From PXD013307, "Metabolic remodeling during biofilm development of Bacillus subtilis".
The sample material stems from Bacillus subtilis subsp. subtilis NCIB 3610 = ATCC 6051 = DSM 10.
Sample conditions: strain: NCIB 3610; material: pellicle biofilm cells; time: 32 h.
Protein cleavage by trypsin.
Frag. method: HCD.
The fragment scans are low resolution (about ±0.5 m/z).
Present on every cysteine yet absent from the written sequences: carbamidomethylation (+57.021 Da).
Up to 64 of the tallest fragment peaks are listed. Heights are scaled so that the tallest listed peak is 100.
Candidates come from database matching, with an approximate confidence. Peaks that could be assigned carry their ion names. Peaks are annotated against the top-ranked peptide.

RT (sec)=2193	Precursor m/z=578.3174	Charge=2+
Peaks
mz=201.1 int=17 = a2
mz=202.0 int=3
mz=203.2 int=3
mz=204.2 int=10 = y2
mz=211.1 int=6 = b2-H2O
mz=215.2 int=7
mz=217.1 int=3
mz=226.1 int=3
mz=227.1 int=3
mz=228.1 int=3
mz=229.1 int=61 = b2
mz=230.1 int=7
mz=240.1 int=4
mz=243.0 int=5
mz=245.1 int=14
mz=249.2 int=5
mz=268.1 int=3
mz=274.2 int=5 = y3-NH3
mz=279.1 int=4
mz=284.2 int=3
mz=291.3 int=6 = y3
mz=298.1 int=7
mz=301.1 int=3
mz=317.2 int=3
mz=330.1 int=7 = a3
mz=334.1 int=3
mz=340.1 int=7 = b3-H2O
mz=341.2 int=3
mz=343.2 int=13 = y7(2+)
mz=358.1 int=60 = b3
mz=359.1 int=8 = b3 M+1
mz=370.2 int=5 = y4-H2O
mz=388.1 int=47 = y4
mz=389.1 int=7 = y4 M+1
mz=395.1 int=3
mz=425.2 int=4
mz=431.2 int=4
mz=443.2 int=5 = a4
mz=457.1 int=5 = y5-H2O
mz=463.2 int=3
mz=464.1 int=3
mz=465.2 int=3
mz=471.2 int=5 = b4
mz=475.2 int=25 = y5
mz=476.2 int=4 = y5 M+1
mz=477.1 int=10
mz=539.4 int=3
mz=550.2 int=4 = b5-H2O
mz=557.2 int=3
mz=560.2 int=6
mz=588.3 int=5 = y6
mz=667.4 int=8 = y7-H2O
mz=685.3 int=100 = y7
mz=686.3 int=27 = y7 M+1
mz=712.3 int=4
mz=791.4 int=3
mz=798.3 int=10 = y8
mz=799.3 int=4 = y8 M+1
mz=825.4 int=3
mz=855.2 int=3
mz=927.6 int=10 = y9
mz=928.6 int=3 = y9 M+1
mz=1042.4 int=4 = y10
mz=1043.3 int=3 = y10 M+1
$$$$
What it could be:
  LDELPLSPSGK (99%)
Mods: none | Calculated mass: 1154.6183 Da | Precursor mass error: +1.7 ppm | Share of listed intensity explained: 77% | Bond coverage: 9 of 10 | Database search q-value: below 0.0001 | Neutral mass: 1154.620 Da